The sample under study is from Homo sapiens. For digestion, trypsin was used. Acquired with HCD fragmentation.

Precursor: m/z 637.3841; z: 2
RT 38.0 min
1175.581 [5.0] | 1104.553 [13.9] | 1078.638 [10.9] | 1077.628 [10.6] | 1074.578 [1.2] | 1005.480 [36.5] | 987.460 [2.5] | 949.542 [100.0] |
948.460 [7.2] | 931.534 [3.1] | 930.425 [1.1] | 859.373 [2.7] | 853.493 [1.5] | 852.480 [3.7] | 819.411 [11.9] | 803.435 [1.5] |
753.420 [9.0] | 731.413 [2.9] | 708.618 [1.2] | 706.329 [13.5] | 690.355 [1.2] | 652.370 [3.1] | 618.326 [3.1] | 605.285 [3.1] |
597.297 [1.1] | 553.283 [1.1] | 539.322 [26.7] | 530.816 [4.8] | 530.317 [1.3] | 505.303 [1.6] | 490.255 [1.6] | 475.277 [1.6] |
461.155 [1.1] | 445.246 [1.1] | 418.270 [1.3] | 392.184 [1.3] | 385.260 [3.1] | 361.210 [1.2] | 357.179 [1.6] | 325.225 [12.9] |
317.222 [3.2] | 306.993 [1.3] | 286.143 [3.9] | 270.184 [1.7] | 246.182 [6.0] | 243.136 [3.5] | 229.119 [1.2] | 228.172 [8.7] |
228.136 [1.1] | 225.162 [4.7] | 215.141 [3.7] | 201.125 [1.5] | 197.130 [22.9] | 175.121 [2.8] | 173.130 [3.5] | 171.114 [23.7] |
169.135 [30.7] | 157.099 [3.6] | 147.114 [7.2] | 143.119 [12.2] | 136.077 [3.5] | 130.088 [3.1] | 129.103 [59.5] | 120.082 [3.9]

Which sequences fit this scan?
- PVKPVTFSTGIK 0.99

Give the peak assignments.
120.082 is F immonium; 129.103 is y1-H2O; 130.088 is y1-NH3; 143.119 is internal GI-CO; 147.114 is y1; 169.135 is a2; 171.114 is internal GI; 173.130 is internal VT-CO; 197.130 is b2; 201.125 is internal VT; 228.172 is internal VK; 317.222 is y3; 325.225 is b3; 418.270 is y4; 445.246 is internal PVTF; 475.277 is y9 2+; 505.303 is y5; 530.317 is y10-H2O 2+; 530.816 is y10-NH3 2+; 539.322 is y10 2+; 652.370 is y6; 753.420 is y7; 852.480 is y8; 931.534 is y9-H2O; 949.542 is y9; 1077.628 is y10; 1078.638 is y10 isotope